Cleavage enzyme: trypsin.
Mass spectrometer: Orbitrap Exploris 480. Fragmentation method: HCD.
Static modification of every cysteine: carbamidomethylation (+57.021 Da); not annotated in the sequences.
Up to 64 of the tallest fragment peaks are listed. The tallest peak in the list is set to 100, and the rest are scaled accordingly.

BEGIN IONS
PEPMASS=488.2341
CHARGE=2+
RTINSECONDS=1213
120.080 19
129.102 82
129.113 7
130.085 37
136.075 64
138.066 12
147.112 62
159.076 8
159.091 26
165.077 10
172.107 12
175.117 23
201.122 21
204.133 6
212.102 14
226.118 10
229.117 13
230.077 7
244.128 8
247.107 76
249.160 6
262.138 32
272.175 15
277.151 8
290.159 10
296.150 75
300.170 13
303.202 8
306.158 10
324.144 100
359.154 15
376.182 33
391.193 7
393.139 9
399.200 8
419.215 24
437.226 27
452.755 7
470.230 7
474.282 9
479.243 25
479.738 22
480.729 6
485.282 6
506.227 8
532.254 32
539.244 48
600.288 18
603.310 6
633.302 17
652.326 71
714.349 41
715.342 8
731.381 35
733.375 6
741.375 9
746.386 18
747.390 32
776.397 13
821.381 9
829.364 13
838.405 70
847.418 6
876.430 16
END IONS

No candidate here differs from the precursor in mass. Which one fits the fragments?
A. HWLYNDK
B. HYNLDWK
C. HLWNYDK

A, which is HWLYNDK.

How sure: fairly confident
Marked peaks: 324.144 = b2, 129.102 = y1-H2O, 296.150 = a2, 652.326 = y5, 838.405 = y6, 136.075 = imm Y, 147.112 = y1, 539.244 = y4, 130.085 = y1-NH3, 376.182 = y3, 262.138 = y2, 437.226 = b3, 159.091 = imm W, 419.215 = b3-H2O, 600.288 = b4, 359.154 = y3-NH3, 272.175 = int WL-CO, 829.364 = b6, 300.170 = int WL, 821.381 = y6-NH3, 393.139 = int YND, 277.151 = int LY, 244.128 = y2-H2O, 230.077 = int ND, 391.193 = int LYN, 249.160 = int LY-CO